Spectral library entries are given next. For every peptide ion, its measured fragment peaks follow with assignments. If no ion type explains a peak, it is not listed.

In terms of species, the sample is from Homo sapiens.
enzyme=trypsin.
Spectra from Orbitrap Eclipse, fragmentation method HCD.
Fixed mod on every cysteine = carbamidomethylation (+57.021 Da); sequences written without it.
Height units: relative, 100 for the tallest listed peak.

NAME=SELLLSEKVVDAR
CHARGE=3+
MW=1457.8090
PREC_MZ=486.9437
Product m/z	rel_int	annotation
175.119	5	y1
189.087	66	a2
199.180	28	internal-LL-CO
217.082	67	b2
227.176	28	internal-LL
243.134	3	internal-EL
246.156	100	y2
312.158	5	b3-H2O
330.166	18	b3
344.212	5	y6++
361.184	6	y3
408.736	4	y7++
425.242	4	b4-H2O
443.251	8	b4
452.249	26	y8++
460.253	17	y4
508.792	30	y9++
556.332	4	b5
559.321	29	y5
565.333	27	y10++
621.876	38	y11++
677.389	4	y12-H2O++
687.415	18	y6
816.459	13	y7
903.491	42	y8
1016.574	24	y9
//
Match confidence: 99%

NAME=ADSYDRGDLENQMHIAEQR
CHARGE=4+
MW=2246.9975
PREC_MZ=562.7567
Product m/z	rel_int	annotation
110.071	17	imm. H
159.076	25	a2
187.072	22	b2
303.180	27	y2
377.208	27	y6++
503.260	28	y4
604.619	19	y15+++
616.348	35	y5
658.980	20	y16+++
659.310	32	y16+++ isotope
687.987	100	y17+++
726.331	35	y18+++
726.667	60	y18+++ isotope
753.404	36	y6
884.438	14	y7
//
Match confidence: 99%

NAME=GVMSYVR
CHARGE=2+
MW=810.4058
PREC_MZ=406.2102
Product m/z	rel_int	annotation
129.102	80	a2
136.076	5	imm. Y
157.097	14	b2
158.092	3	y1-NH3
175.119	19	y1
191.085	4	internal-MS-CO
219.080	4	internal-MS
223.108	3	internal-SY-CO
235.144	3	internal-YV-CO
251.102	4	internal-SY
257.161	9	y2-NH3
263.139	2	internal-YV
274.187	5	y2
288.138	1	b3
350.172	2	internal-SYV
364.133	6	internal-MSY-H2O
382.144	5	internal-MSY
420.223	3	y3-NH3
437.250	15	y3
506.271	2	y4-H2O
507.260	2	y4-NH3
524.282	75	y4
655.322	100	y5
//
Match confidence: 99%

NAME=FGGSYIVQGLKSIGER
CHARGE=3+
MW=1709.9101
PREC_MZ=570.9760
Product m/z	rel_int	annotation
120.081	100	imm. F
136.076	7	imm. Y
177.102	16	a2
205.097	26	b2
262.119	12	b3
331.145	7	b4-H2O
421.211	9	internal-GSYI
485.775	11	y9-NH3++
543.818	30	y10++
561.302	14	y5
600.363	18	y11++
681.893	18	y12++
682.392	20	y12++ isotope
689.396	10	y6
753.924	38	y14++
782.432	73	y15++
859.501	25	y8
987.567	24	y9
1086.625	19	y10
//
Match confidence: 99%

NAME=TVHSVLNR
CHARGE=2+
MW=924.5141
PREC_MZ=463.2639
Product m/z	rel_int	annotation
110.071	29	imm. H
173.128	32	a2
175.118	6	y1
197.103	2	internal-HS-CO
201.123	4	b2
225.098	7	internal-HS
237.134	3	internal-VH
272.136	2	y2-NH3
289.161	2	y2
320.171	4	b3-H2O
338.182	13	b3
354.201	33	y6-H2O++
363.206	100	y6++
402.245	8	y3
403.734	2	y7-H2O++
407.204	2	b4-H2O
412.740	3	y7++
425.214	2	b4
437.247	2	internal-HSVL
454.259	4	precursor-H2O++
501.313	18	y4
506.272	2	b5-H2O
570.334	2	y5-H2O
588.344	76	y5
707.392	3	y6-H2O
708.381	3	y6-NH3
725.402	43	y6
//
Match confidence: 98%